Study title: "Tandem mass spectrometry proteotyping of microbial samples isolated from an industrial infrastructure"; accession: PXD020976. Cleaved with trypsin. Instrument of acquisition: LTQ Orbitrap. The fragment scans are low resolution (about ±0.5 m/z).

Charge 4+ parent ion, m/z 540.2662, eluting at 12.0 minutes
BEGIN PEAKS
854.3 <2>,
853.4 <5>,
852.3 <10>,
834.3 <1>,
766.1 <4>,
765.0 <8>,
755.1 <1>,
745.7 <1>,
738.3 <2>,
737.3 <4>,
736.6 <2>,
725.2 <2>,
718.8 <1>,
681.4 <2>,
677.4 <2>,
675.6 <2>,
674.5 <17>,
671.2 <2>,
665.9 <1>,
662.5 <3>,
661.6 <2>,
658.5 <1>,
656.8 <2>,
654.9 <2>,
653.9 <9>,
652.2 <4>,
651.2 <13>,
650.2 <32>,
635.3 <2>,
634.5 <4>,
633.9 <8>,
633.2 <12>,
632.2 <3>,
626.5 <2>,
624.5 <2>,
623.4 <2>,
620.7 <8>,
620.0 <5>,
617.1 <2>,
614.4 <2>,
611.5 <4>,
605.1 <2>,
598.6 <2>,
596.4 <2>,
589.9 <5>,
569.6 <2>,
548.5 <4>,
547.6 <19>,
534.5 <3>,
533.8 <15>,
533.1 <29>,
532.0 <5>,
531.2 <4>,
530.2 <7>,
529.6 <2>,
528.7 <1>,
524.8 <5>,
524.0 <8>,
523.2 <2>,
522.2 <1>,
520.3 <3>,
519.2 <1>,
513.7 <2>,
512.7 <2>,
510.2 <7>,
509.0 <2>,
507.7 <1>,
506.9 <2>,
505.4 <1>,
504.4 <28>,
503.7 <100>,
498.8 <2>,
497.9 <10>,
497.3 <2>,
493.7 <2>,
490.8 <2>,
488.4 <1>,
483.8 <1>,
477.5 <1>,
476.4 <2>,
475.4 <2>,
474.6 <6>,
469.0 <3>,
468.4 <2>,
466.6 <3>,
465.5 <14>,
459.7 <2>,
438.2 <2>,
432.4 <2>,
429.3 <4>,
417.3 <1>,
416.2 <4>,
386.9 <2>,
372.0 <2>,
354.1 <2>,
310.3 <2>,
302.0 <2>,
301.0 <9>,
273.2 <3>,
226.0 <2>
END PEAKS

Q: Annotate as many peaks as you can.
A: y4 at 510.2 | y7 +GGI at 737.3 | y8 +D at 852.3 | y10 2+ +LK at 547.6 | y12 2+ +GD at 633.2 | y13 3+ +K at 465.5 | y14 3+ +D at 503.7 | y18 3+ at 674.5 | b2 +HY at 301.0 | b3 +A at 372.0 | b5 +YD at 650.2 | b9 2+ at 533.1 | b11 2+ +LK at 653.9 | b5-H2O at 632.2 | b5 isotope at 651.2 | y7 isotope at 738.3 | y8 isotope at 853.4

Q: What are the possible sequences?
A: HYAYDDKGDLKDGGITVYK
Confidence in the match: firm

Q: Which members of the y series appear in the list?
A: y4, y7, y8, y10, y12, y13, y14 and y18.